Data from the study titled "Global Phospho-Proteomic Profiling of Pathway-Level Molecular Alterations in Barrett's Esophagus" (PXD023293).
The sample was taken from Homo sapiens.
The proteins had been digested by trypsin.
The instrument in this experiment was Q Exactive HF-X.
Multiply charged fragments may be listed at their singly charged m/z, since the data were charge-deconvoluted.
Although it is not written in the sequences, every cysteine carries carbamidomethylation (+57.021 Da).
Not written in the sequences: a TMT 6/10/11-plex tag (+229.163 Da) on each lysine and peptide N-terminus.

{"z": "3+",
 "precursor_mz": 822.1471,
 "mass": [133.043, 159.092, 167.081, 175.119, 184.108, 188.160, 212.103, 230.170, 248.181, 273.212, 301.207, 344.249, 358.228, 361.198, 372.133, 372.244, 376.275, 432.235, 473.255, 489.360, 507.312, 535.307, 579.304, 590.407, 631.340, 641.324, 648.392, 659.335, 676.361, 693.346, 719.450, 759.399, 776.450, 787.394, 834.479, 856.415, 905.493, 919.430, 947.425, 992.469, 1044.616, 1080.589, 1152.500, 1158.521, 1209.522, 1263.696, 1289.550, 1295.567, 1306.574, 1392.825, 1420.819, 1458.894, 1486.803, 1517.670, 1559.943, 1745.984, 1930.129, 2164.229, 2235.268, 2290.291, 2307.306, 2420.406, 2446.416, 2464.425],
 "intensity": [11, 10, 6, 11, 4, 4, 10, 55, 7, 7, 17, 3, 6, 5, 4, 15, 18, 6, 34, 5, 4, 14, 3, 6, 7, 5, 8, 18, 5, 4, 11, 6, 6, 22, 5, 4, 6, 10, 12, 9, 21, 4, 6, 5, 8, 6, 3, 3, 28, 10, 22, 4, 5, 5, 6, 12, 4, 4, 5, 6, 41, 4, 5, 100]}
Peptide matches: {"AAYLQETGKPLDETLK": 0.99}
Modified residues: only the fixed ones | Explained intensity: 50% | Backbone bonds with an ion: 13 of 15 | Protein: Annexin A1 (ANXA1, P04083) | Residues: 82-97 | Precursor neutral mass: 2463.419 Da
Assigned peaks:
376.275	y1
489.360	y2
590.407	y3
719.450	y4
834.479	y5
1044.616	y7
1458.894	y9
1559.943	y10
1930.129	y13
2164.229	y15
301.207	b1
372.244	b2
535.307	b3
648.392	b4
776.450	b5
905.493	b6
1420.819	b9
1745.984	b12
273.212	a1
344.249	a2
507.312	a3
1392.825	a9
2464.425	p
230.170	whole tag